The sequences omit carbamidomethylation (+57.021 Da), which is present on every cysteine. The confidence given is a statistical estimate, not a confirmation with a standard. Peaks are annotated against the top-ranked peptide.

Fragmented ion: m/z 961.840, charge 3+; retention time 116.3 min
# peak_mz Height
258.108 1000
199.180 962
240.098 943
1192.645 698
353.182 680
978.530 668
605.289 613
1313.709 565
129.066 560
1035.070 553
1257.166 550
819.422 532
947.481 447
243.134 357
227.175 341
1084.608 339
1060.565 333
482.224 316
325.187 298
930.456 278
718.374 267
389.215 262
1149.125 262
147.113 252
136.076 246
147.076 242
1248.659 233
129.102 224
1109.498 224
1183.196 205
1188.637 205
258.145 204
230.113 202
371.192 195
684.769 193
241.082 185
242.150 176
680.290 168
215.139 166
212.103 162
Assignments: 147.113 (y1) | 389.215 (y3) | 605.289 (y5) | 718.374 (y6) | 819.422 (y7) | 947.481 (y8) | 1060.565 (y9) | 978.530 (y17++) | 1035.070 (y18++) | 1084.608 (y19++) | 1149.125 (y20++) | 1192.645 (y21++) | 1257.166 (y22++) | 1313.709 (y23++) | 258.108 (b2) | 371.192 (b3) | 129.102 (y1-H2O) | 258.145 (y2-NH3) | 930.456 (y8-NH3) | 1248.659 (y22-NH3++) | 240.098 (b2-H2O) | 241.082 (b2-NH3) | 353.182 (b3-H2O) | 482.224 (b4-H2O) | 230.113 (a2) | 215.139 (internal-TL) | 242.150 (internal-QL) | 243.134 (internal-LE)
Peptide call: EQLESEVLGLRAELQQLQTLSENQK (confidence 0.99)
Modified residues: none
Monoisotopic mass: 2882.4985 Da
Intensity explained: 75%
Backbone bonds with an ion: 14 of 24
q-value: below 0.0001
Source protein: Rab GTPase-binding effector protein 1 isoform X1 (LOC113502180, A0A7E5WFD3)
Organism: Trichoplusia ni
Stretches of unproven order: E1-Q2, G9-Q16, S21-E22, N23-Q24

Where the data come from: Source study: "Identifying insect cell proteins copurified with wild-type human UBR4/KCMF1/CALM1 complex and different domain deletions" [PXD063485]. Organism of origin: Trichoplusia ni. Sample details: strain: High Five cells; material: purified recombinant human UBR4/KCMF1/CALM1 complex with copurified insect proteins; extract: HisTrap affinity and size-exclusion purification. Digestion of the proteins employed trypsin. Fragment spectra were generated by HCD and measured on Orbitrap Exploris 480.